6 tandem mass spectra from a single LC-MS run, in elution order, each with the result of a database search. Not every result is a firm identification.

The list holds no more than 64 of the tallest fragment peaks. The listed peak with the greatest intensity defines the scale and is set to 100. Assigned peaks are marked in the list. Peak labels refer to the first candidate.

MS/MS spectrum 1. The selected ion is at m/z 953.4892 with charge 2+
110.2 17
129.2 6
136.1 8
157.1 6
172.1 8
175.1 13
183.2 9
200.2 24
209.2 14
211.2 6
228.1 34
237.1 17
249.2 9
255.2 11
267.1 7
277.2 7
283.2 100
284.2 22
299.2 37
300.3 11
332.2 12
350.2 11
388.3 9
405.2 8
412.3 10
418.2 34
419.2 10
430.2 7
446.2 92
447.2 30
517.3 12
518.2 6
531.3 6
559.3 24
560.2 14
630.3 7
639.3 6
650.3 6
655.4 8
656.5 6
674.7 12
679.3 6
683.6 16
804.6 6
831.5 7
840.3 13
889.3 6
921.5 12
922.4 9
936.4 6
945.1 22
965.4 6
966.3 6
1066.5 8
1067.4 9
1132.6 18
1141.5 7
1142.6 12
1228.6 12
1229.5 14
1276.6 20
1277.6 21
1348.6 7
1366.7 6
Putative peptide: no reliable match

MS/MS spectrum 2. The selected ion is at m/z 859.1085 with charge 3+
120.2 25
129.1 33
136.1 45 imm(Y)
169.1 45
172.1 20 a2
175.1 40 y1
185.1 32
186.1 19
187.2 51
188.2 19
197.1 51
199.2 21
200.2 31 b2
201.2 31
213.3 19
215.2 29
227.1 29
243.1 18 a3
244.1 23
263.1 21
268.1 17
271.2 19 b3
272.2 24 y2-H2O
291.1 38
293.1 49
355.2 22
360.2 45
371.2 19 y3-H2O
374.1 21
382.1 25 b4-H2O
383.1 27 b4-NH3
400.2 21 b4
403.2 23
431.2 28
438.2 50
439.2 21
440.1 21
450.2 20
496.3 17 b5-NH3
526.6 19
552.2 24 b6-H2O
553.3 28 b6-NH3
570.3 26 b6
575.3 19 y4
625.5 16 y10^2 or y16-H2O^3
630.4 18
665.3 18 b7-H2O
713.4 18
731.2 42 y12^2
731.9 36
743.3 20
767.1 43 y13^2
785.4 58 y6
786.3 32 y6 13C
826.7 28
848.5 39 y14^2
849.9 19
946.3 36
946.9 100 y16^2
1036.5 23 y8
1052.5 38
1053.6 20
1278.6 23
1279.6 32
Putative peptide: QAAELGIPVYAPDNVNHPIWVDR isolated at M+1
Confidence: 99%
Could also be: nothing close

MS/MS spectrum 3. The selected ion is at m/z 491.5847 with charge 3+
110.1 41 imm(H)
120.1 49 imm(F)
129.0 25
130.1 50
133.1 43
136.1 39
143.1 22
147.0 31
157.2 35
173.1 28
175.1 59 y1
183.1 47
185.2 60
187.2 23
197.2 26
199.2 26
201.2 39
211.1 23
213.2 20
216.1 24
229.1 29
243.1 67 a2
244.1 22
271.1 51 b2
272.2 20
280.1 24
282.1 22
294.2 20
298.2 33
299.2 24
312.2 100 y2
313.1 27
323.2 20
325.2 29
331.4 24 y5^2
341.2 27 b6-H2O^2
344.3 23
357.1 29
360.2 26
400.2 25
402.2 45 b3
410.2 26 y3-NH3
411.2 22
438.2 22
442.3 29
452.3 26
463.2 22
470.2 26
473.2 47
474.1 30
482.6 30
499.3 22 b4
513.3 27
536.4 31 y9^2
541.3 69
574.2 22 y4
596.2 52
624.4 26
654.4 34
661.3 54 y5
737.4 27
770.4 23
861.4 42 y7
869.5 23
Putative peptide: [+26.0157]-LMMPISLSFDHR
Confidence: 90%
Could also be: nothing close

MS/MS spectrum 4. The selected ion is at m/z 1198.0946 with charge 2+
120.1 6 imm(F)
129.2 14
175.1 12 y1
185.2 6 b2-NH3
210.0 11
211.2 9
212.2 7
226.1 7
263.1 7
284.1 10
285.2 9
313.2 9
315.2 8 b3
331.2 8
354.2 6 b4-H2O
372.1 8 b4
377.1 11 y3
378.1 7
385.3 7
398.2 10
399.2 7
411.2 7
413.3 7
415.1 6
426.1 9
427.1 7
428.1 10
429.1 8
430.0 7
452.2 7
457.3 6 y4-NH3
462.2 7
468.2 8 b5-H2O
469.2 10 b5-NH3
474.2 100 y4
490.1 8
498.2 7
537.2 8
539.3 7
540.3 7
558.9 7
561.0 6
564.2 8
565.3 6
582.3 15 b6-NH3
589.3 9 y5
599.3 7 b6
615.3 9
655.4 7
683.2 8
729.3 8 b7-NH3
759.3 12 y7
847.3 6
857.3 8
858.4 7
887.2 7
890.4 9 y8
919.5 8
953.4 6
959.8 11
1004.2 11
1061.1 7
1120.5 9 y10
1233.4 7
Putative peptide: NSLGNLFSVETLTEMGIDPAMR
Confidence: 90%
Could also be: nothing close

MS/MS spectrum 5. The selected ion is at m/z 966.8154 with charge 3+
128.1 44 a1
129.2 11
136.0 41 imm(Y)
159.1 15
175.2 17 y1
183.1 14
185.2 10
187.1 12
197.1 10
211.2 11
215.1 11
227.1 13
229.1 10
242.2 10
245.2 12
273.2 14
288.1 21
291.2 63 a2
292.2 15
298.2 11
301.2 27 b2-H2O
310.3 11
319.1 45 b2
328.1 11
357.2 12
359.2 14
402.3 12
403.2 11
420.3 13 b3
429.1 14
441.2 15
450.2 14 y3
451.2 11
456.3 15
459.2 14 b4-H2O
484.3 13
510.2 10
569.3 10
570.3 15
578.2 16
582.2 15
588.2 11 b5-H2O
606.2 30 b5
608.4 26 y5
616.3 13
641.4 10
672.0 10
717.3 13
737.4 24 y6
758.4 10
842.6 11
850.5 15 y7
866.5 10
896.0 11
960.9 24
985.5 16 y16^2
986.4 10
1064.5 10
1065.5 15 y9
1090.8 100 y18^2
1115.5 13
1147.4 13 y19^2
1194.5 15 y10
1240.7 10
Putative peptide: [+42.0106]-LYTGEIPLFSHYQIESQIESAFQR
Confidence: 85%
Could also be: nothing close

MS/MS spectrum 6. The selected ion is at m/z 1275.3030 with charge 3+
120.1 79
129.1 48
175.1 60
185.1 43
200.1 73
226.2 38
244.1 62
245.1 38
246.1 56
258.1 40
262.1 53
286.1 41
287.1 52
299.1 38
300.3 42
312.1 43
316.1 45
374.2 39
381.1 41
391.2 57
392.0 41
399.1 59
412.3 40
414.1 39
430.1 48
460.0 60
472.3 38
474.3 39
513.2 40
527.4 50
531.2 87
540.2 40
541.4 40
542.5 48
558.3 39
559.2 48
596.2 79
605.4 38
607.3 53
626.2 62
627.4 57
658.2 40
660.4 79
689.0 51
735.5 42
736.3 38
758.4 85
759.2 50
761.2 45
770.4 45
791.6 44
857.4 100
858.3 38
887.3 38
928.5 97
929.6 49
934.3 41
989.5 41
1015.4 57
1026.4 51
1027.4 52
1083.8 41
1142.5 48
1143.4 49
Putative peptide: unidentified

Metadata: This sample is of Salmonella phage SPN3US origin. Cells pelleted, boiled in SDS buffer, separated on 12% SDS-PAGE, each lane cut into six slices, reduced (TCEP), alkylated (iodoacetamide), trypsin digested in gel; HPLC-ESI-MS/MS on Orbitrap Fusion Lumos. The sample: material: cells; medium: M9CA medium with glucose. Protease for the digest: trypsin. Measurements were performed with Orbitrap Fusion Lumos as the instrument. The fragment scans are low resolution (about ±0.5 m/z).